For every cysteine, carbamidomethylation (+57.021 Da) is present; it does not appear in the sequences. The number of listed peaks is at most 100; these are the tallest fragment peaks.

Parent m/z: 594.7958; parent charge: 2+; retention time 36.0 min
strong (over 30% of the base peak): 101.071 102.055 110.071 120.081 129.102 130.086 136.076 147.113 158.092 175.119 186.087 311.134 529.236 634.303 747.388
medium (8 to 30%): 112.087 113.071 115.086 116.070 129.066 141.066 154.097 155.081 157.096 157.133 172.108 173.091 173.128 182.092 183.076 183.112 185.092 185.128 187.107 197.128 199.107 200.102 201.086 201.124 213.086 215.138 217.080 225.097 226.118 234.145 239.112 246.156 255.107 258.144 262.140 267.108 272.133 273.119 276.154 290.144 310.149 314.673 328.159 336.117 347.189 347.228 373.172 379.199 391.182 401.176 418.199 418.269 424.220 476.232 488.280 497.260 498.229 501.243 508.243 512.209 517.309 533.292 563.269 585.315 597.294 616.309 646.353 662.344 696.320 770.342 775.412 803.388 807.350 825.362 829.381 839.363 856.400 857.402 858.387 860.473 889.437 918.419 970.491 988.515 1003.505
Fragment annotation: 147.113: y(1), 234.145: y(2), 347.228: y(3), 418.269: y(4), 533.292: y(5), 662.344: y(6), 775.412: y(7), 1003.505: y(11), 186.087: b(2), 129.102: y(1)-H2O, 130.086: y(1)-NH3, 225.097: b(3)-H2O, 158.092: a(2), 102.055: immonium E
Candidates, best first: {"NAGGGGLEN[+0.9840]ALSK": "99%"}
PTMs: deamidation on N9
Chemical formula: C48H81N15O20
Calculated mass: 1187.5782 Da
Bond coverage: 8 of 12

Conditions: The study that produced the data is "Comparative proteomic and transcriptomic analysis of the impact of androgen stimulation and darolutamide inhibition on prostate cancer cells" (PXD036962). Source organism: Homo sapiens. Recorded for this sample: strain: VCaP; material: prostate cancer cell line. Proteins were cut into peptides with trypsin. Acquisition details: instrument Q Exactive Plus, fragmentation HCD.